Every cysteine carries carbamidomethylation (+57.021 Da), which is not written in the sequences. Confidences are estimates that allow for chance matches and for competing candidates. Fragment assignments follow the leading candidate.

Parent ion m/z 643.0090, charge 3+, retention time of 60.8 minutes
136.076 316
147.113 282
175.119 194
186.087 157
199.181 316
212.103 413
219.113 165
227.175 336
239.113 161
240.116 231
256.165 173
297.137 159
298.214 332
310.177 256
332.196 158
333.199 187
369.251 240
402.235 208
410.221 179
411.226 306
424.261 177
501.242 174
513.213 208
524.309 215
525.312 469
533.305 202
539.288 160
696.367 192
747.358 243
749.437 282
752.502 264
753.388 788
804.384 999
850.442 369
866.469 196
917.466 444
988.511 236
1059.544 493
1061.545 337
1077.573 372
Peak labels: y1 (147.113), y5 (533.305), y6 (696.367), y7 (753.388), y8 (866.469), y10 (1077.573), y10²⁺ (539.288), b7 (850.442), b9 (1061.545), immonium Y (136.076)
Likeliest peptide: FKGQILM(diox)PNIGYGSNKK [uncertain]

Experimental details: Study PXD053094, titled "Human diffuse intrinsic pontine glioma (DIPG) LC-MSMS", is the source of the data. The sample originates from Homo sapiens. Recorded for this sample: material: anti-Flag immunoprecipitate from whole-cell lysate; extract: Flag affinity pull-down, SDS-PAGE gel bands. Cleaved with trypsin. Spectra were acquired by HCD fragmentation; the instrument was Q Exactive HF.